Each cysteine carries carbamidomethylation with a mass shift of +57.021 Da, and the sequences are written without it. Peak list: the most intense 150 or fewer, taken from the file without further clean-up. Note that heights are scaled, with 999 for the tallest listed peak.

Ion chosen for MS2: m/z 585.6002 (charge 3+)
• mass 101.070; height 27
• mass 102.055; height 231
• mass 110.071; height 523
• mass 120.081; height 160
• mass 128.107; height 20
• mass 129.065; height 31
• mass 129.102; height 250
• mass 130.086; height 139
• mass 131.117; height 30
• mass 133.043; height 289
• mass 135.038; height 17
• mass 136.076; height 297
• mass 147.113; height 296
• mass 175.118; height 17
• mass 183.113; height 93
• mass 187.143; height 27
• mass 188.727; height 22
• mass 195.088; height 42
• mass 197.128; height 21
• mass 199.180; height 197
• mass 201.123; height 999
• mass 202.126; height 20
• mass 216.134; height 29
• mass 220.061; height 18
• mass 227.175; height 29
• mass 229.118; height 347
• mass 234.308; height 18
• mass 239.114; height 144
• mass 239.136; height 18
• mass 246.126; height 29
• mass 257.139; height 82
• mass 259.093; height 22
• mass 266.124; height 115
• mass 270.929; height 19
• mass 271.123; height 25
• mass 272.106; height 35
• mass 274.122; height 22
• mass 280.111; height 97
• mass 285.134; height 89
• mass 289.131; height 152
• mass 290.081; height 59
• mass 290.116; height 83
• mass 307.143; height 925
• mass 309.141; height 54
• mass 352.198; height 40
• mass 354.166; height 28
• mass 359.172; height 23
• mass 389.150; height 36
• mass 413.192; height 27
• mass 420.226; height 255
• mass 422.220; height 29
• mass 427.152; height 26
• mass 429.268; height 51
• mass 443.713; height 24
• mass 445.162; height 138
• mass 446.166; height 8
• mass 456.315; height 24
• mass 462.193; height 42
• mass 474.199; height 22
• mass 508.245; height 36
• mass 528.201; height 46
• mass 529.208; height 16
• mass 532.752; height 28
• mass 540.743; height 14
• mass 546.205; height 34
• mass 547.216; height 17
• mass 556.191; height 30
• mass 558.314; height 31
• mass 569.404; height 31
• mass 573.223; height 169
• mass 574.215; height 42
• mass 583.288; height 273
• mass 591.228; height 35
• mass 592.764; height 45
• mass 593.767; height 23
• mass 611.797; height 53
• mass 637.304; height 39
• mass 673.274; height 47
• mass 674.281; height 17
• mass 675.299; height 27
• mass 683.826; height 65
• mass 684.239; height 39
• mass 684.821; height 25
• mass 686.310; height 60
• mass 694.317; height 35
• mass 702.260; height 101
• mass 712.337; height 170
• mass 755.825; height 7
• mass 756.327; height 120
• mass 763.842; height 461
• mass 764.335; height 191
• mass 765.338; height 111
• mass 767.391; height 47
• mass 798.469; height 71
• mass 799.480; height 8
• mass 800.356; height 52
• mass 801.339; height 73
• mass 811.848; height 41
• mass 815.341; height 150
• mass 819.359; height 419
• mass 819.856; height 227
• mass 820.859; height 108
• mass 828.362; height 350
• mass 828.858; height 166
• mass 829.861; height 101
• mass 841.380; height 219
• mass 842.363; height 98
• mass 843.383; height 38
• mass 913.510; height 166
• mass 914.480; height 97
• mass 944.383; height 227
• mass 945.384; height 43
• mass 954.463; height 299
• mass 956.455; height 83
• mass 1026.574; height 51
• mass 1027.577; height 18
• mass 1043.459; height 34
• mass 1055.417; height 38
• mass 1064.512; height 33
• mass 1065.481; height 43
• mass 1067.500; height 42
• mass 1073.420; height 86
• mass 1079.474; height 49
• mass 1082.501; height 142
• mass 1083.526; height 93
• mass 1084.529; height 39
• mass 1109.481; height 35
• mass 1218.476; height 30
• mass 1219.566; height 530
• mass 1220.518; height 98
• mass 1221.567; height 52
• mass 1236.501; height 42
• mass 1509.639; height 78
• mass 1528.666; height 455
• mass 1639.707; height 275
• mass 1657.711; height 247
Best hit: VECFHQLEEYLCK, 99%
Modified residues: only the fixed ones
Theoretical neutral mass: 1753.7804 Da
Mass error: -0.9 ppm
Source protein: PFTAIRE-interacting factor 1B (Pif1B, Q8WTI7)
Location: 554-566
Protein's organism: Drosophila melanogaster
Precursor neutral mass: 1753.779 Da
Peaks accounted for: 101.070 imm Q; 102.055 imm E; 110.071 imm H; 120.081 imm F; 129.102 y1-H2O+; 130.086 y1-NH3+; 133.043 imm C(cam); 136.076 imm Y; 147.113 y1+; 201.123 a2+; 202.126 a2+ iso1; 229.118 b2+; 246.126 int(LC-CO); 257.139 int(FH-CO); 259.093 int(EE); 266.124 int(HQ); 274.122 int(LC); 285.134 int(FH); 289.131 y2-H2O+; 290.081 int(EC); 290.116 y2-NH3+; 307.143 y2+; 389.150 b3+; 413.192 int(FHQ); 420.226 y3+; 445.162 int(CFH); 446.166 int(CFH) iso1; 532.752 y8-H2O++; 573.223 int(CFHQ); 583.288 y4+; 673.274 b5+; 674.281 b5+ iso1; 683.826 y10++; 694.317 y5-H2O+; 712.337 y5+; 763.842 y11++; 801.339 b6+; 819.359 y12-H2O++; 819.856 y12-H2O++ iso1; 828.362 y12++; 828.858 y12++ iso1; 841.380 y6+; 954.463 y7+; 1043.459 b8+; 1064.512 y8-H2O+; 1065.481 y8-NH3+; 1219.566 y9+; 1509.639 y11-NH3+

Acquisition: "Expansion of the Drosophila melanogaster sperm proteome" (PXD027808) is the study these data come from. The sample under study is from Drosophila melanogaster. Experimental condition: strain: w1118; material: sperm from seminal vesicles; time: 7 days old; medium: cornmeal medium. Enzyme: trypsin. Acquisition was done on Q Exactive.